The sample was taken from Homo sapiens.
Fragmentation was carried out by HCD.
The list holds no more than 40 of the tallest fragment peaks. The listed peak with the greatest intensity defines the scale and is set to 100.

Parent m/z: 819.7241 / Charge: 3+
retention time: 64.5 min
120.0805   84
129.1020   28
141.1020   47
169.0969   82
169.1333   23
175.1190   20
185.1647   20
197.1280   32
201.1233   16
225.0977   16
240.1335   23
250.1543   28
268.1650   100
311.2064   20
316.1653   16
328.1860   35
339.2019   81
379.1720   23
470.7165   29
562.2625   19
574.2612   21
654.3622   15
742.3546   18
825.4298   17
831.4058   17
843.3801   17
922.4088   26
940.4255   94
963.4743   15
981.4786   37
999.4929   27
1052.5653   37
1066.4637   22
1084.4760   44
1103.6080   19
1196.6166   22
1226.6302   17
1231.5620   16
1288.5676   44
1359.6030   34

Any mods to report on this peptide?
None to report.

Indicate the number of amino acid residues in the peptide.
27 residues long.

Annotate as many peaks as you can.
268.1650 b3; 940.4255 y9; 120.0805 imm(F); 169.0969 b2; 339.2019 b4; 141.1020 a2; 1084.4760 y11; 1288.5676 y13; 981.4786 b12-H2O; 1359.6030 y14; 197.1280 int(PV); 470.7165 y9^2; 250.1543 b3-H2O; 999.4929 b12; 922.4088 y9-H2O; 379.1720 int(PGSH); 169.1333 int(PV-CO); 240.1335 int(APA); 1066.4637 y11-H2O; 311.2064 a4; 562.2625 y5; 1226.6302 b15; 843.3801 y8; 825.4298 b10; 1231.5620 y12; 225.0977 int(SH); 316.1653 int(PAF); 654.3622 b7

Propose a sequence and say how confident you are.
{"APVAPAFGGGSSVAGFGSPGSHSHTAF": "confident"}

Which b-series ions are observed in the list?
b2, b3, b4, b7, b10, b12 and b15.

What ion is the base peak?
m/z: 268.1650 | Ion: b3 | Description: the first 3 residues (APV), charge 1+

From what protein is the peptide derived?
Nucleoporin NUP42 (NUP42, O15504), residues 330 to 356.

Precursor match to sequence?
Theoretical m/z = 819.7243, thus error = -0.2 ppm.